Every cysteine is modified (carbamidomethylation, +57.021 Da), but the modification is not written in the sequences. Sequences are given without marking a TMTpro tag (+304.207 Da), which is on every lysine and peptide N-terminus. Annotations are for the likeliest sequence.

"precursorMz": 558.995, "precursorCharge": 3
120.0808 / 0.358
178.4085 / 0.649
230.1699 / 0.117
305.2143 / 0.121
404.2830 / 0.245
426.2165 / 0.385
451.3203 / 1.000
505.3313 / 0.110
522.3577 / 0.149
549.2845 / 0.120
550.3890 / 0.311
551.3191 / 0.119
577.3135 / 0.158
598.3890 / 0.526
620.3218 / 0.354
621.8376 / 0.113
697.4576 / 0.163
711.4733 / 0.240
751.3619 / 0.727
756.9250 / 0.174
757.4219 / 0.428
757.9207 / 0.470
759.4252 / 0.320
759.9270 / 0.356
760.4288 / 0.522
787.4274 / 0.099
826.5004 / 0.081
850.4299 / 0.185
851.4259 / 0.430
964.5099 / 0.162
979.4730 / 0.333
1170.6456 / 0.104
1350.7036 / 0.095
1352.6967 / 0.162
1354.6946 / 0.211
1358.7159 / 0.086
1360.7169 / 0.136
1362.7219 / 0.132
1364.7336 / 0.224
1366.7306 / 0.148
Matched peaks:
- 120.0808: imm F
- 305.2143: intact tag
- 404.2830: b1
- 451.3203: y1
- 551.3191: b2
- 598.3890: y2
- 711.4733: y3
- 787.4274: b5-64
- 851.4259: b5
- 964.5099: b6
ID: VM[Oxidation]ENGLLFK
Assignment confidence: 0.99
Runners-up: nothing close
PTMs: oxidation on M2; Molecular formula: C64[13C]14H129N13[15N]4O20S; Calculated monoisotopic mass: 1673.9672 Da; Intensity explained: 30%; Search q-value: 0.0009; Source protein: Glycerol-3-phosphate dehydrogenase 1-like protein (GPD1L, Q8N335); Residues: 172-180; Organism: Homo sapiens; Measured neutral mass: 1673.963 Da; Residues whose order the peaks leave open: E3-G5

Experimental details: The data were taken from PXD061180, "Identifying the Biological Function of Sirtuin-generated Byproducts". Source species: Homo sapiens. Digestion enzyme: trypsin. Fragment spectra were generated by HCD and measured on Orbitrap Fusion Lumos.